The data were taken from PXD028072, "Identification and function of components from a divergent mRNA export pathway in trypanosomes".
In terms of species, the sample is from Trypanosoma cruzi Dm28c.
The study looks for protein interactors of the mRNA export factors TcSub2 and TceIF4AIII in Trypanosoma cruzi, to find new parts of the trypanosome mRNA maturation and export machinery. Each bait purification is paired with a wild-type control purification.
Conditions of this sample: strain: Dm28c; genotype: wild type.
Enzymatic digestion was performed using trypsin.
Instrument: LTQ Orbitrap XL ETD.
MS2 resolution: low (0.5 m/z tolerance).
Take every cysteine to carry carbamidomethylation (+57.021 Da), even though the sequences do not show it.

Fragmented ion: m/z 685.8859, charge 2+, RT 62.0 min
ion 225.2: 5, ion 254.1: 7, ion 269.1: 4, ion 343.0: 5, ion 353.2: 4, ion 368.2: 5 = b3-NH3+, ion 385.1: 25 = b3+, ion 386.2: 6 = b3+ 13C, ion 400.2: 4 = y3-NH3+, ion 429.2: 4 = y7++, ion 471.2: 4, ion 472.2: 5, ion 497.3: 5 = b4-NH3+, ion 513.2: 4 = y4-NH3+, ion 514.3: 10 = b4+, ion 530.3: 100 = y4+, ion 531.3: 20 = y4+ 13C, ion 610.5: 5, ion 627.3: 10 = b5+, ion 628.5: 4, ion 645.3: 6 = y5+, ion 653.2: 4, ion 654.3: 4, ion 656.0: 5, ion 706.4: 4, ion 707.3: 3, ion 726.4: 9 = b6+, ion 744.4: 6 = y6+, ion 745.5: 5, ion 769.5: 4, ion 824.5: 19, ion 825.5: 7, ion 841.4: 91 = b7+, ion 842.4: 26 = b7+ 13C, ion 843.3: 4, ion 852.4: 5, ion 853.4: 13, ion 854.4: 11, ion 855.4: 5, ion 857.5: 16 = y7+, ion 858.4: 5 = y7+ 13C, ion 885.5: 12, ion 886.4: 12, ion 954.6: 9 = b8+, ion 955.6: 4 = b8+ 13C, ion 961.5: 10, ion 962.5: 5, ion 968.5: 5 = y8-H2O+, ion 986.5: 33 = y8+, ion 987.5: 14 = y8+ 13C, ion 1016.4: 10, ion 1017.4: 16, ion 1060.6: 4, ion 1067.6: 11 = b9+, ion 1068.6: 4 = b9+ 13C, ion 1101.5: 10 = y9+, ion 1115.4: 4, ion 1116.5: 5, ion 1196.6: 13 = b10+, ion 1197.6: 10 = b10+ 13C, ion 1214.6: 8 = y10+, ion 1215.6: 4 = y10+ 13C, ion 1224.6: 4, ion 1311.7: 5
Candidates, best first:
  RLDELVDLLER - 0.99
Modifications: none; Formula: C59H103N17O20; Explained intensity: 68%; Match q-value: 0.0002; Residues whose order the peaks leave open: none